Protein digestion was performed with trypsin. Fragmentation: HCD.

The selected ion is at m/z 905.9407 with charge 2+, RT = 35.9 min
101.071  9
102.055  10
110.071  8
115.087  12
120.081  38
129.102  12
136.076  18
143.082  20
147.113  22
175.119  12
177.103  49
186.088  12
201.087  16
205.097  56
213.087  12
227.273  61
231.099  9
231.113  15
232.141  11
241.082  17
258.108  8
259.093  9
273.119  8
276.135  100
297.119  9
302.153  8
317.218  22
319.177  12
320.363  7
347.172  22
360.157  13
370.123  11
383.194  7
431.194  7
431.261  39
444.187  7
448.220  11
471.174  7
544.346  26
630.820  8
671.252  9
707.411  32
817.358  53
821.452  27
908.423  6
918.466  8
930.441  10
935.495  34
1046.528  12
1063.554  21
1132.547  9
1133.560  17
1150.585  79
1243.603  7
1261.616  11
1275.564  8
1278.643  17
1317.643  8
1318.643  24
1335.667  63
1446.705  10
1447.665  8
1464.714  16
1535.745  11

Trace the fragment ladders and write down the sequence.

For the precursor at m/z 905.9407 in charge state 2+, the neutral mass is 1809.867 Da.

y-ion series, C-terminus onward, starting at 19.018 (water plus a proton):
y1 147.113: +128.095 = K
y3 317.218: +170.105 = a gap that may be A + V, or G + L/I (this step gives no order)
y4 431.261: +114.043 = N
y5 544.346: +113.085 = L/I
y6 707.411: +163.065 = Y
y7 821.452: +114.041 = N
y8 935.495: +114.043 = N
y9 1063.554: +128.059 = Q
y10 1150.585: +87.031 = S
y11 1278.643: +128.058 = Q
y12 1335.667: +57.024 = G
y13 1464.714: +129.047 = E
y14 1535.745: +71.031 = A
Gap between the last y ion and the whole peptide (MH+): 275.13 = a gap that may be F + Q, or K + M(+15.99) (this step gives no order)

The b series goes from the N-terminus, and its starting value is a proton (1.007):
b2 205.097: +204.090 = a gap that may be F + G (this step gives no order)
b3 276.135: +71.038 = A
b4 347.172: +71.037 = A

So far the sequence reads {204.090}AAEGQSQNNYLN{170.105}K, with masses in place of the unread parts. Leu and Ile weigh the same, so both are written L.

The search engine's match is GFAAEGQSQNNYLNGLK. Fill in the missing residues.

The gap of 204.090 is GF, calculated 204.090.
The gap of 170.105 is GL, calculated 170.106.
The peptide's calculated mass is 1809.865 Da.

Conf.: confident
Fragment matches: 147.113 y1, 317.218 y3, 431.261 y4, 544.346 y5, 707.411 y6, 821.452 y7, 935.495 y8, 1063.554 y9, 1150.585 y10, 1278.643 y11, 1335.667 y12, 1464.714 y13, 1535.745 y14, 205.097 b2, 276.135 b3, 347.172 b4, 129.102 y1-H2O, 918.466 y8-NH3, 1046.528 y9-NH3, 1133.560 y10-NH3, 1261.616 y11-NH3, 630.820 y11-H2O 2+, 1318.643 y12-NH3, 1446.705 y13-H2O, 177.103 a2, 319.177 a4, 115.087 internal-AA-CO, 143.082 internal-AA, 186.088 internal-GQ, 201.087 internal-AE, 258.108 internal-AEG, 273.119 internal-GQS, 444.187 internal-SQNN, 448.220 internal-YLNG, 101.071 immonium Q, 102.055 immonium E, 120.081 immonium F, 136.076 immonium Y